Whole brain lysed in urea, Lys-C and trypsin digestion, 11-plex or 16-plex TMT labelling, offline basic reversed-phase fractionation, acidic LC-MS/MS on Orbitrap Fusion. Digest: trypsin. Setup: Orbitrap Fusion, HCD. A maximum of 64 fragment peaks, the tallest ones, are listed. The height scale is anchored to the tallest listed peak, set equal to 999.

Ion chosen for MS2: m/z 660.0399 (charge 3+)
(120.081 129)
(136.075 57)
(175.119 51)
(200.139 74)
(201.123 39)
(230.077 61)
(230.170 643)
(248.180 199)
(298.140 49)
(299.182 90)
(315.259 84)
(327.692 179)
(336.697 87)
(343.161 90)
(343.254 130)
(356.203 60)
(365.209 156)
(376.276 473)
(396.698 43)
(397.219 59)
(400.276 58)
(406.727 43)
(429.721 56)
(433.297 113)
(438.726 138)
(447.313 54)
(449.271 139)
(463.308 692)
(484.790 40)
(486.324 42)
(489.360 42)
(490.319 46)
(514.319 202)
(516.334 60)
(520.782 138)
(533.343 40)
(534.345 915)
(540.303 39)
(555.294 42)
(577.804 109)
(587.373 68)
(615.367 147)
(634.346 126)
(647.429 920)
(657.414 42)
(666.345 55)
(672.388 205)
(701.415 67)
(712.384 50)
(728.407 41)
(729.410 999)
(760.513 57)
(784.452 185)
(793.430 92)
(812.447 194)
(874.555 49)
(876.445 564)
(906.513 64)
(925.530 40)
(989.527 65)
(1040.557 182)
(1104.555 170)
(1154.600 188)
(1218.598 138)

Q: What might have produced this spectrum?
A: (+229.16)-IGNTGGM(+15.99)LDNILASK(+229.16) (very strong)

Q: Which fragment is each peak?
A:
729.410,b6
647.429,y4
534.345,y3
463.308,y2
230.170,intact tag
876.445,b7
376.276,y1
672.388,b5
514.319,b3
812.447,b7-CH4SO
1154.600,b10-CH4SO
1040.557,b9-CH4SO
1104.555,b9
615.367,b4
1218.598,b10
343.254,b1
343.161,LDN internal
315.259,a1
587.373,a4
701.415,a6
989.527,b8
230.077,DN internal
516.334,y3-H2O
400.276,b2
760.513,y5
712.384,b6-NH3
874.555,y6
486.324,a3
925.530,b8-CH4SO

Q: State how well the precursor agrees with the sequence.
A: The calculated m/z comes out at 660.0396, for an error of +0.4 ppm.

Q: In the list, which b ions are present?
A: b1, b2, b3, b4, b5, b6, b7, b8, b9 and b10.